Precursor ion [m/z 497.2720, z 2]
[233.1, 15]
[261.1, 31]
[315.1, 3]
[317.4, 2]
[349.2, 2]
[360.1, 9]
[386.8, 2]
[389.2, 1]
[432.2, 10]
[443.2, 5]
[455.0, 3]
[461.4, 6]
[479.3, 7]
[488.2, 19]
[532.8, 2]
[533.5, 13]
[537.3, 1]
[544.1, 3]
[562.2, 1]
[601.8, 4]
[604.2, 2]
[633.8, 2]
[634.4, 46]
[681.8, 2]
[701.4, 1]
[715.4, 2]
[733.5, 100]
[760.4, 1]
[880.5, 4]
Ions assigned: 317.4 y3 +AAR | 432.2 y4 +D | 533.5 y5 +T | 634.4 y6 +T | 733.5 y7 +V | 880.5 y8 +F | 261.1 b2 +IF | 360.1 b3 +V | 461.4 b4 +T | 715.4 y7-H2O | 443.2 b4-H2O | 233.1 a2 | 488.2 p-H2O 2+
Proposed peptide: IFVTTDAAR [firm, 99%]
PTMs: none; Calculated mass: 992.5291 Da; Precursor error: +0.4 ppm; Bonds covered: 6 of 8; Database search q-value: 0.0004; Neutral mass: 992.529 Da; Residues the ladder does not order: A7-R9

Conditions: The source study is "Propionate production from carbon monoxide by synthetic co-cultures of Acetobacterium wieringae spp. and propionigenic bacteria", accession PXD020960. The study's record names Acetobacterium wieringae and Anaerotignum neopropionicum DSM 3847. Protein cleavage by trypsin. Fragment spectra were generated by CID and measured on LTQ Orbitrap. Fragment masses are of low resolution, good to about 0.5 m/z.